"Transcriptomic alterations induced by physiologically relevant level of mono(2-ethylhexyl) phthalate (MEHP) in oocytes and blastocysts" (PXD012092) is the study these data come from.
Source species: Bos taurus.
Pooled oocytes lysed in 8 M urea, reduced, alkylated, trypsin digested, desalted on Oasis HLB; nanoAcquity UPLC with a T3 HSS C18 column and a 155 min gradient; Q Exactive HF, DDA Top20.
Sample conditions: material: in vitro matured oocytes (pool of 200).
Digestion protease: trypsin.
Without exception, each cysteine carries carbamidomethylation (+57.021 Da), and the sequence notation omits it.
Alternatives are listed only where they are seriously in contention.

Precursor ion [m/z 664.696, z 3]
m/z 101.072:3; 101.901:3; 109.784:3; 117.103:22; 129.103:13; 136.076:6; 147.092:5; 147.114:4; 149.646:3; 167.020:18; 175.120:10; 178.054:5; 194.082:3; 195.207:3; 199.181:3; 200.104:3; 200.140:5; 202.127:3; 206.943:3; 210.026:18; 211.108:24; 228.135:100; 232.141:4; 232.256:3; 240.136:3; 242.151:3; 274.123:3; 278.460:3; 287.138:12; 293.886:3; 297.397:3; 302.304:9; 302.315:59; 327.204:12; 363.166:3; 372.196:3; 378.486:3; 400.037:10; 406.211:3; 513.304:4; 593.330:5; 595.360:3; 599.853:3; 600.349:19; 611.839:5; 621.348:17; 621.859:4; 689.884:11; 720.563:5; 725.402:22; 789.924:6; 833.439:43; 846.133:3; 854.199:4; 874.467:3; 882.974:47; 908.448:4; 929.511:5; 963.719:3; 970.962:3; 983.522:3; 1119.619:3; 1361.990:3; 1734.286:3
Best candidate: VQVSEAGVHRPHVGGIHGR - confident, 99%
Modifications: none
Formula: C85H138N32O24
Monoisotopic mass: 1991.0562 Da
Explained intensity: 47%
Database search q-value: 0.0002
Observed mass: 1991.066 Da
Residues whose order the peaks leave open: V1-Q2, G7-V8, H9-R10, P11-H17
Fragment matches: 228.14 = b2 | 882.97 = y17++ | 833.44 = y16++ | 211.11 = b2-NH3 | 725.40 = y14++ | 327.20 = b3 | 689.88 = y13++ | 175.12 = y1 | 789.92 = y15++ | 611.84 = y11++ | 200.14 = a2 | 929.51 = y9 | 232.14 = y2 | 874.47 = y17-NH3++ | 101.07 = immonium Q